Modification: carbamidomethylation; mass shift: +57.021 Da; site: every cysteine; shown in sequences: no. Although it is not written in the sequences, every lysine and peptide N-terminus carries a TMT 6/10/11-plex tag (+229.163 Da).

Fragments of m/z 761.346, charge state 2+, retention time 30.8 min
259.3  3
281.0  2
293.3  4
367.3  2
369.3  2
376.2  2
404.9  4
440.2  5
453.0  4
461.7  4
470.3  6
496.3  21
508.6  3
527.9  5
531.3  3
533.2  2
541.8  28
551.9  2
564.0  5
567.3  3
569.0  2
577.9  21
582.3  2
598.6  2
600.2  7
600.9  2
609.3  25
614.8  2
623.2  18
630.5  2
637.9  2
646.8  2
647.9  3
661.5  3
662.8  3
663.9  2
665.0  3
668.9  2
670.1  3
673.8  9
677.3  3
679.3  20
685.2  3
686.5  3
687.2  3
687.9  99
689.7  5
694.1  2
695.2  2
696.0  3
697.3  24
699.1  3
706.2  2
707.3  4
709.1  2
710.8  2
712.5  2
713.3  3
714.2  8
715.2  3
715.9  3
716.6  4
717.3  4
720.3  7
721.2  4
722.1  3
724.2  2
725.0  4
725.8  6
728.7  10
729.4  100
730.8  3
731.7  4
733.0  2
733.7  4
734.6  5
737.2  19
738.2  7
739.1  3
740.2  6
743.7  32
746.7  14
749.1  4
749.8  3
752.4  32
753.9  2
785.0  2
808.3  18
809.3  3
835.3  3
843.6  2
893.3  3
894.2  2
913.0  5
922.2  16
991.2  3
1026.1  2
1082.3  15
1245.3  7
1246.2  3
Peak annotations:
mz,ion
440.2,y3 +YEE
600.2,y4 +C
714.2,y5 +N
496.3,b2 +HE
609.3,b3 +L
737.2,b4 +Q
808.3,b5 +A
922.2,b6 +N
1082.3,b7 +C
541.8,b7^2
623.2,b8^2 +Y
687.9,b9^2 +E
696.0,y5-H2O
720.3,b4-NH3
752.4,prec-H2O^2
715.2,y5 iso1
721.2,b4-NH3 iso1
738.2,b4 iso1
809.3,b5 iso1
Plausible peptides:
* HELQANCYEE - 0.99
PTMs: only the fixed ones | Formula: C61[13C]4H97N16[15N]O23S | Matched intensity: 43% | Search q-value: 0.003 | Organism: Homo sapiens | Neutral mass: 1520.677 Da | Residues whose order the peaks leave open: H1-E2

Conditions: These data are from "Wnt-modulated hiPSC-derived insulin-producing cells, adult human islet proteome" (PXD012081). Sample from Homo sapiens. Recorded for this sample: run type: fraction series; material: hiPSC-derived pancreatic endocrine cells and adult pancreatic islets (mixed in TMT pool); extract: basic pH reversed-phase peptide fraction. Protease: trypsin. The spectra come from Orbitrap Fusion, and fragmentation was by CID. Fragments were measured at unit resolution, so match them within 0.5 m/z.